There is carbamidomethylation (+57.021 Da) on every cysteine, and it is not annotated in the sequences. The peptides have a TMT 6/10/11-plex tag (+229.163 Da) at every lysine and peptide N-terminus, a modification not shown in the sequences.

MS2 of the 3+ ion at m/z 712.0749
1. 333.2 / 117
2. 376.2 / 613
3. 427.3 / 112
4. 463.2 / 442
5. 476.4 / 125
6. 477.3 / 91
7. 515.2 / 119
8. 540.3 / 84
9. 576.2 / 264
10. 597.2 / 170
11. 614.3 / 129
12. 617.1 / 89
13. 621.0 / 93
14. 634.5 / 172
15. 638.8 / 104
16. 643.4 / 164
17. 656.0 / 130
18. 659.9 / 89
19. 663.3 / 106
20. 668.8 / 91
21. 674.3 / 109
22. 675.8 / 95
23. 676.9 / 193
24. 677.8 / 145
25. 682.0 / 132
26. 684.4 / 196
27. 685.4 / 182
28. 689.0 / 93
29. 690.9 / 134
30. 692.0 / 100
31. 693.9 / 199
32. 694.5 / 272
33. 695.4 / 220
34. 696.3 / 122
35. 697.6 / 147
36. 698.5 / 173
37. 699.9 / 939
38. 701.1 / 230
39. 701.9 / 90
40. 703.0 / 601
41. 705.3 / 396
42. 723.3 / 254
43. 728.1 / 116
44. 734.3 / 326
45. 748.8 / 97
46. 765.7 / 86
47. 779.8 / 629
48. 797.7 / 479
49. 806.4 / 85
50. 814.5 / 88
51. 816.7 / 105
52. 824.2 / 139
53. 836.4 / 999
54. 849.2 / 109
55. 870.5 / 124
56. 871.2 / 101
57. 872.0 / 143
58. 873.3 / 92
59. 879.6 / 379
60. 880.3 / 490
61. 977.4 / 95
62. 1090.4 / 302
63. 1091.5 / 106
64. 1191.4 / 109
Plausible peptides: {"TISWAQLQQCILSK": 0.99}
Error: +0.3 ppm
Intensity explained: 32%
From protein: Ubiquitin carboxyl-terminal hydrolase 43 (Usp43, Q8BUM9)
Location: 426-439
Organism: Mus musculus
Precursor neutral mass: 2133.203 Da
Order not fixed by the main ion series: T1-L7
Peak annotations: 376.2 y(1), 463.2 y(2), 515.2 b(7)²⁺, 576.2 y(3), 634.5 b(9)-H2O²⁺, 643.4 b(9)²⁺, 723.3 b(10)²⁺, 779.8 b(11)²⁺, 836.4 b(12)²⁺, 849.2 y(5), 880.3 b(13)²⁺, 977.4 y(6)

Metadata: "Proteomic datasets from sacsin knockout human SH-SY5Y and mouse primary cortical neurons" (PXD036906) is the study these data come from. The biological source of the sample is Mus musculus. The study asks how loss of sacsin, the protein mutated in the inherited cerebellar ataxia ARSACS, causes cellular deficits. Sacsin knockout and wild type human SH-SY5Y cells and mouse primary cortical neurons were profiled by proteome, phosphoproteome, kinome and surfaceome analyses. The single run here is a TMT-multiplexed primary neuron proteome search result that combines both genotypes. Protease for the digest: trypsin. The technique used to fragment the peptides was CID. Fragments were measured at unit resolution, so match them within 0.5 m/z.